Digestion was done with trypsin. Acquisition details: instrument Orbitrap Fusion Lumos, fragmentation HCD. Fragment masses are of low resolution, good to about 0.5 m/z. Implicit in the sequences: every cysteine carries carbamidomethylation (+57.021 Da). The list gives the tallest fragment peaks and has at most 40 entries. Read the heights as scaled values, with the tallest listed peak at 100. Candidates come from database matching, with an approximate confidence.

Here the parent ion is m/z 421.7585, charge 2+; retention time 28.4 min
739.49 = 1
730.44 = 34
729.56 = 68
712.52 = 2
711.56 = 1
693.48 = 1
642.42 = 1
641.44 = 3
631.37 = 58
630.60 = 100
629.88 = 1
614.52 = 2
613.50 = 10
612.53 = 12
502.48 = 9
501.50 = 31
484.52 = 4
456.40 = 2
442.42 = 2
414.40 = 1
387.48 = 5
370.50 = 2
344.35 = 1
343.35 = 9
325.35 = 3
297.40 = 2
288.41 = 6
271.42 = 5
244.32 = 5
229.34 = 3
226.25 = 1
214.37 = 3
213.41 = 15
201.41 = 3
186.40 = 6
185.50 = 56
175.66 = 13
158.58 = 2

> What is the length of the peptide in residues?
Peptide length = 7 residues.

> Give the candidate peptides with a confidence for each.
IVENVLR
Assignment confidence: 0.99

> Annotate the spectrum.
- 185.50: a2+ or y3-H2O++
- 213.41: b2+
- 271.42: y2-NH3+
- 288.41: y2+
- 325.35: b3-NH3+
- 370.50: y3-NH3+
- 387.48: y3+
- 456.40: b4+
- 484.52: y4-NH3+
- 501.50: y4+
- 502.48: y4+ M+1
- 612.53: y5-H2O+
- 630.60: y5+
- 729.56: y6+
- 730.44: y6+ M+1

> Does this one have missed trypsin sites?
There are none.

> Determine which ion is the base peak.
Ion y5+ is the peak at m/z 630.60: the last 5 residues (ENVLR), charge 1+.

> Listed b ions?
b2 and b4.

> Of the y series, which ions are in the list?
y2, y3, y4, y5 and y6.